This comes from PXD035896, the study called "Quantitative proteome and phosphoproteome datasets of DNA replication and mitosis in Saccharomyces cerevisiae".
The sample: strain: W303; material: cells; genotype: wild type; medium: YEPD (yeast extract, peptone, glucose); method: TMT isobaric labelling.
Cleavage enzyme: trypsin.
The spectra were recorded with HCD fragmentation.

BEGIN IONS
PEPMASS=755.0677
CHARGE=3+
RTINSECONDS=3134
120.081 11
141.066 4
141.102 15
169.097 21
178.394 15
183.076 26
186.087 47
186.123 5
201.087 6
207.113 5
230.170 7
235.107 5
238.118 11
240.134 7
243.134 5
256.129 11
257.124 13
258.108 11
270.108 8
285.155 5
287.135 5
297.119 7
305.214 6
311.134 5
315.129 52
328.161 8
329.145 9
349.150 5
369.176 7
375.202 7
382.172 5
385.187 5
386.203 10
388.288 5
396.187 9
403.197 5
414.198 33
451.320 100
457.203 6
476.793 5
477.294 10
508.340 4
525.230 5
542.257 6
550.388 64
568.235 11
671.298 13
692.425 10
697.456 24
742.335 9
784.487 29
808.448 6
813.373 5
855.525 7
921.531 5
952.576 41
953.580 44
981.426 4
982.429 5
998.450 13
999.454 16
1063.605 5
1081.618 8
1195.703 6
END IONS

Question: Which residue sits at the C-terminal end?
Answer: Residue: lysine (K).

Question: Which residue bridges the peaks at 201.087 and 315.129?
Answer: Subtraction gives 114.042, which matches the residue mass of asparagine (N) (114.043).

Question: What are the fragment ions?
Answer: 451.320 y1+ | 550.388 y2+ | 697.456 y3+ | 784.487 y4+ | 855.525 y5+ | 952.576 y6+ | 476.793 y6++ | 1081.618 y7+ | 201.087 b2+ | 315.129 b3+ | 414.198 b4+ | 542.257 b5+ | 671.298 b6+ | 742.335 b7+ | 813.373 b8+ | 998.450 b10+ | 1063.605 y7-H2O+ | 183.076 b2-H2O+ | 297.119 b3-H2O+ | 396.187 b4-H2O+ | 525.230 b5-NH3+ | 981.426 b10-NH3+ | 287.135 a3+ | 386.203 a4+ | 141.102 internal PA-CO | 169.097 internal PA | 186.087 internal AN | 207.113 internal SF-CO | 235.107 internal SF | 238.118 internal PAS-H2O | 243.134 internal IE | 256.129 internal PAS | 257.124 internal AAN | 258.108 internal QE | 285.155 internal ANV | 311.134 internal QEA-H2O | 328.161 internal AANA | 329.145 internal QEA | 403.197 internal PASF | 120.081 Imm-F | 305.214 whole tag | 953.580 y6+ isotope | 999.454 b10+ isotope

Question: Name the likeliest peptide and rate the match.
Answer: (+42.01)-SANVQEAANAAIEPASFVK(+304.21), probability 99%

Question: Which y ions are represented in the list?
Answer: y1, y2, y3, y4, y5, y6 and y7.